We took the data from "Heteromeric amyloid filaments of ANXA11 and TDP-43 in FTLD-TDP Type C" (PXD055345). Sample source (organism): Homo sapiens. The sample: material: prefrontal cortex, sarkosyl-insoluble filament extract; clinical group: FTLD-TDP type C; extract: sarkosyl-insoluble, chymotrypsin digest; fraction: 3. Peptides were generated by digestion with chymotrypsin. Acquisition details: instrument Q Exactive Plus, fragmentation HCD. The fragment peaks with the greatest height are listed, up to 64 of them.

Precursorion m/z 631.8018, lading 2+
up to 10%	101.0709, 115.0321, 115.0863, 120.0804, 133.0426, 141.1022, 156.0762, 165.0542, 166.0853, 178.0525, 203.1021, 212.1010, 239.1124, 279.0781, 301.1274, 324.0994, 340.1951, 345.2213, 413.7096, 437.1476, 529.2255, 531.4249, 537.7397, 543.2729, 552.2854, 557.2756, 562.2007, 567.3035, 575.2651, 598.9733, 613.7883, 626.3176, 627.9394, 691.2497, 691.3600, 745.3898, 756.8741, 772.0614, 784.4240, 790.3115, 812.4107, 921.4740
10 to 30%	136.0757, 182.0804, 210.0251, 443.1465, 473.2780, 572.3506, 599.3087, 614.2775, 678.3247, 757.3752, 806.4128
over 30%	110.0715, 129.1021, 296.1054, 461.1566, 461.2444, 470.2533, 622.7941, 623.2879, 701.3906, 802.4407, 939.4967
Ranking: {"C[Carbamidomethyl]YHTEVQRGL": 0.99}
Modified residues: carbamidomethylation on C1 | Formula: C53H83N17O17S | Error: +1.3 ppm | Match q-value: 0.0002 | From protein: Choline dehydrogenase, mitochondrial (CHDH, Q8NE62) | Protein's organism: Homo sapiens | Measured neutral mass: 1261.589 Da | Order taken from the database: C1-Y2, G9-L10
Peak identities:
m/z 101.0709: Imm-Q
m/z 110.0715: Imm-H
m/z 133.0426: a1+
m/z 136.0757: Imm-Y
m/z 239.1124: int. HT
m/z 296.1054: a2+
m/z 301.1274: int. YH
m/z 324.0994: b2+
m/z 345.2213: y3+
m/z 443.1465: b3-H2O+
m/z 461.1566: b3+
m/z 461.2444: y8-H2O++
m/z 470.2533: y8++
m/z 473.2780: y4+
m/z 529.2255: b8-NH3++
m/z 537.7397: b8++
m/z 543.2729: y9-NH3++
m/z 562.2007: b4+
m/z 572.3506: y5+
m/z 622.7941: precursor-H2O++
m/z 623.2879: precursor-NH3++
m/z 691.2497: b5+
m/z 701.3906: y6+
m/z 784.4240: y7-H2O+
m/z 790.3115: b6+
m/z 802.4407: y7+
m/z 921.4740: y8-H2O+
m/z 939.4967: y8+